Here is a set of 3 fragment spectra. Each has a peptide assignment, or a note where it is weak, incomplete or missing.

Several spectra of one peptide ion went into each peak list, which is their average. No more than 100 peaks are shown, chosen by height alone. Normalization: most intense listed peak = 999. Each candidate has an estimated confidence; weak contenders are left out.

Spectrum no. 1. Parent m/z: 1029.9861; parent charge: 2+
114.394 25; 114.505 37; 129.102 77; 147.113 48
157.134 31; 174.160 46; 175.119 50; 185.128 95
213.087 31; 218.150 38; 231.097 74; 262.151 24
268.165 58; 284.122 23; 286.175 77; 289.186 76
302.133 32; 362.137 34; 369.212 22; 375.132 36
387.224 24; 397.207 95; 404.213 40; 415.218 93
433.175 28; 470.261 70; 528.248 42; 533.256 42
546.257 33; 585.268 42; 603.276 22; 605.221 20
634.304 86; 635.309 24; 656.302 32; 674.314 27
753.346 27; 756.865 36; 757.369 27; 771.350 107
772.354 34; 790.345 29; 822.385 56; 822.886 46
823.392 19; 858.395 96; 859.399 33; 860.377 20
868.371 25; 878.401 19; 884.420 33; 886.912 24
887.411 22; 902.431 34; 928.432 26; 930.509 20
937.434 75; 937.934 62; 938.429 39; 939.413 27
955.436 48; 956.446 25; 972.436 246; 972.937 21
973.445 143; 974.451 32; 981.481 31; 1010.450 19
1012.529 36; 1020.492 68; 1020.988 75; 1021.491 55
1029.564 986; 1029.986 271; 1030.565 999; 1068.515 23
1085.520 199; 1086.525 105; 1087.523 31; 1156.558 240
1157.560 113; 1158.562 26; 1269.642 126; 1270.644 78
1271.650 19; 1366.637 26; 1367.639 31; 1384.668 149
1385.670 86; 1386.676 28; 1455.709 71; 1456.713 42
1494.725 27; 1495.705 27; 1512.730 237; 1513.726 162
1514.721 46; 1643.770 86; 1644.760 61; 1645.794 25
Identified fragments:
m/z 147.113: y1 +K
m/z 218.150: y2 +A
m/z 289.186: y3 +A
m/z 404.213: y4 +D
m/z 533.256: y5 +E
m/z 634.304: y6 +T
m/z 858.395: y8 +SH
m/z 185.128: b2 +LA
m/z 286.175: b3 +T
m/z 415.218: b4 +E
m/z 546.257: b5 +M
m/z 603.276: b6 +G
m/z 674.314: b7 +A
m/z 902.431: b9 +DL
m/z 129.102: y1-H2O
m/z 753.346: y7-H2O
m/z 1367.639: y13-H2O
m/z 1495.705: y15-H2O
m/z 878.401: y17-H2O++
m/z 268.165: b3-H2O
m/z 397.207: b4-H2O
m/z 528.248: b5-H2O
m/z 585.268: b6-H2O
m/z 656.302: b7-H2O
m/z 884.420: b9-H2O
m/z 157.134: a2
m/z 387.224: a4
m/z 1029.986: prec++
m/z 284.122: ATE-H2O internal
m/z 302.133: ATE internal
m/z 362.137: TEM internal
m/z 375.132: MGAD internal
m/z 433.175: ATEM internal
m/z 635.309: y6 M+1
m/z 859.399: y8 M+1
Leading candidate: LATEMGADLAIN[Deamidated]SHTEDAAK, very strong
Modified residues: deamidation on N12; Matched intensity: 24%; Bonds covered: 14 of 19; Organism: Escherichia coli

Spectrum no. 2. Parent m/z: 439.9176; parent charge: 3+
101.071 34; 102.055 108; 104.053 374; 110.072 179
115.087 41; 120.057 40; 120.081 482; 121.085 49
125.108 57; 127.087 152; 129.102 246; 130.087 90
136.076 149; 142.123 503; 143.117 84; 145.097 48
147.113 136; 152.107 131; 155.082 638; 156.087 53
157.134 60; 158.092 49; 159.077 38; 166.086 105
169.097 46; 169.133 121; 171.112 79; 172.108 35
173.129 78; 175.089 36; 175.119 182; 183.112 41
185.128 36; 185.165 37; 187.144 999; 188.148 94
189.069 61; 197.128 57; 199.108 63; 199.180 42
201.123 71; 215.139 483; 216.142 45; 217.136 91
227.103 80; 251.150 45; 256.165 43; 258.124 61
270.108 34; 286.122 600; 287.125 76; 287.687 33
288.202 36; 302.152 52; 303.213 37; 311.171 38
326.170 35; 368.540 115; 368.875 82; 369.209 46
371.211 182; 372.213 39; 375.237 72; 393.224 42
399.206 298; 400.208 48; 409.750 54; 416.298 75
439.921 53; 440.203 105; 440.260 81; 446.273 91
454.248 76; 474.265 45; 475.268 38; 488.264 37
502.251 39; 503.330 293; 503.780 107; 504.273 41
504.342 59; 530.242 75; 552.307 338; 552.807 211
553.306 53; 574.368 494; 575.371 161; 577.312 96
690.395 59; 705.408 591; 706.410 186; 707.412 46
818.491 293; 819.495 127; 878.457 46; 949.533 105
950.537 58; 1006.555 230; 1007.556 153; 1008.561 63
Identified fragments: no assignments
Leading candidate: no reliable match

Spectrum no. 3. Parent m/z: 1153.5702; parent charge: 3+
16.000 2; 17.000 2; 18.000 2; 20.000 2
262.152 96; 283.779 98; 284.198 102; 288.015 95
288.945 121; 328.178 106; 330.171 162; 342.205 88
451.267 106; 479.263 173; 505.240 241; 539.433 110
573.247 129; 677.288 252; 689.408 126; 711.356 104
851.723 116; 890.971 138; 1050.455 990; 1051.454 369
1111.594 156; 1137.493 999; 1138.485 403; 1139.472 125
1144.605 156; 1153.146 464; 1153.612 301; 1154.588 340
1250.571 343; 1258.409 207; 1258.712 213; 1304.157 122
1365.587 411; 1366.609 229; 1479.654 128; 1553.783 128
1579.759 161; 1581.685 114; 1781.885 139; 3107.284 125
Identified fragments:
m/z 262.152: y2 +SR
m/z 505.240: y4 +NE
m/z 677.288: y6 +GD
m/z 1050.455: y9 +PFE
m/z 1137.493: y10 +S
m/z 1250.571: y11 +I
m/z 1365.587: y12 +D
m/z 1579.759: y14 +TL
m/z 342.205: b3 +LDI
m/z 479.263: b4 +H
m/z 689.408: b6 +PL
m/z 890.971: b17++
m/z 451.267: a4
m/z 330.171: TLD internal
m/z 1051.454: y9 M+1
m/z 1138.485: y10 M+1
m/z 1139.472: y10 M+2
m/z 1366.609: y12 M+1
Leading candidate: LDIHPLLASGSEFTALDVTLDISPFEGDNESR, strong
Modified residues: none; Matched intensity: 60%; Bonds covered: 12 of 31; Organism: Escherichia coli

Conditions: Source organism: Escherichia coli. Fragmentation mode: HCD.